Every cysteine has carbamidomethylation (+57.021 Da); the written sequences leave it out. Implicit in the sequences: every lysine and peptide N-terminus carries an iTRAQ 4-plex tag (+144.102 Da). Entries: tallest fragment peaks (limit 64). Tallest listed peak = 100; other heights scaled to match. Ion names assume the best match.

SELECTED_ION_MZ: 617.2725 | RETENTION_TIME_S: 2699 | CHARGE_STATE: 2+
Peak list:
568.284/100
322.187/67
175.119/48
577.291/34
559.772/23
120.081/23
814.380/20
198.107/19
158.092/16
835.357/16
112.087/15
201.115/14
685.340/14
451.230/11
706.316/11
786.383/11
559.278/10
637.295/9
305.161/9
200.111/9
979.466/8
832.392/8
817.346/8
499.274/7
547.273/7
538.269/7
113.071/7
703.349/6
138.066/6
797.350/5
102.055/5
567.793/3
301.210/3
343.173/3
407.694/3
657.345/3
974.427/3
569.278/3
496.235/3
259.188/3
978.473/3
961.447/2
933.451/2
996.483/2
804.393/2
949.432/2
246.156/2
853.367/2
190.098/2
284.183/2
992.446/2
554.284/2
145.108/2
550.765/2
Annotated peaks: E immonium = 102.055, R-NH3 immonium = 112.087, F immonium = 120.081, tag ion = 145.108, y1-NH3 = 158.092, y1 = 175.119, b1 = 301.210, y2-NH3 = 305.161, y2 = 322.187, b5-H3PO4++ = 343.173, b6-H3PO4++ = 407.694, y3 = 451.230, b3-H3PO4 = 499.274, prec-H3PO4++ = 568.284, y5 = 637.295, b5-H3PO4 = 685.340, y6-H3PO4 = 706.316, b6-H3PO4 = 814.380, y7-H3PO4 = 835.357, b7-H3PO4 = 961.447
Proposed sequence: RES[+79.9663]GEEFR - 0.99
Elemental formula: C45[13C]3H77N15[15N]O20P
Calculated monoisotopic mass: 1232.5309 Da
Error: -0.3 ppm
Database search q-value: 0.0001
Protein match: Alpha-2-macroglobulin receptor-associated protein (Lrpap1, P55302)
Neutral mass: 1232.530 Da
Order not shown by the fragments: E2-S3, G4-E5

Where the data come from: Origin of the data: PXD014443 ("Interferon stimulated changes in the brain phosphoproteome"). Source species: Mus musculus. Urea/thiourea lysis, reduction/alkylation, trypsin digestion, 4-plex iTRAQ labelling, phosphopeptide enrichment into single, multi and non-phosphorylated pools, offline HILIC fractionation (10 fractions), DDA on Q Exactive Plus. Conditions of this sample: material: primary astrocytes; extract: singly phosphorylated peptides; fraction: 2. For digestion, trypsin was used.